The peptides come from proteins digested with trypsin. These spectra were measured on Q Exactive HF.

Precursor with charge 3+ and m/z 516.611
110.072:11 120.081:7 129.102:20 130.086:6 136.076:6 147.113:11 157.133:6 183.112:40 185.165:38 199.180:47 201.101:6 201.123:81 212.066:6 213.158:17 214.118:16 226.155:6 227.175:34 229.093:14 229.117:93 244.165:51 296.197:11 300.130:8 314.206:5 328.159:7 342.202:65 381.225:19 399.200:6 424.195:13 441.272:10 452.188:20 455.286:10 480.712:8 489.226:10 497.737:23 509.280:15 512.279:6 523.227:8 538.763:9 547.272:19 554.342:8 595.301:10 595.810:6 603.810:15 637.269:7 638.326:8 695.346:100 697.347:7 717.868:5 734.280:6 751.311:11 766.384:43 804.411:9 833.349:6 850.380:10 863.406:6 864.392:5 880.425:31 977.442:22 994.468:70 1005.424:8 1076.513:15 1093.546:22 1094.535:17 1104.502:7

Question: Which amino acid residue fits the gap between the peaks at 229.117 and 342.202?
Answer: Measured gap 113.085 versus residue mass 113.084: a match to leucine or isoleucine (L/I).

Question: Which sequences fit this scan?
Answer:
1) LDILVNNAGEQHPK [0.99]

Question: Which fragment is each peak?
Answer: 110.072 [imm H], 129.102 [y1-18], 130.086 [y1-17], 147.113 [y1], 185.165 [internal-LV-28], 199.180 [internal-IL-28], 201.123 [a2], 213.158 [internal-LV], 214.118 [internal-VN], 226.155 [y2-18], 227.175 [internal-IL], 229.093 [internal-NN], 229.117 [b2], 244.165 [y2], 300.130 [internal-NNA], 314.206 [a3], 328.159 [internal-VNN], 342.202 [b3], 381.225 [y3], 399.200 [internal-VNNA], 441.272 [internal-DILV], 452.188 [internal-GEQH], 455.286 [b4], 489.226 [y9-17(2+)], 497.737 [y9(2+)], 509.280 [y4], 538.763 [y10-17(2+)], 547.272 [y10(2+)], 595.301 [y11-17(2+)], 603.810 [y11(2+)], 638.326 [y5], 695.346 [y6], 717.868 [y13(2+)], 766.384 [y7], 863.406 [y8-17], 880.425 [y8], 977.442 [y9-17], 994.468 [y9], 1076.513 [y10-17], 1093.546 [y10]

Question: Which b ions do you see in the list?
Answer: b2, b3 and b4.

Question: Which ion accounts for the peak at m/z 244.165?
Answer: m/z 244.165 corresponds to y2, i.e. the last 2 residues (PK), charge 1+.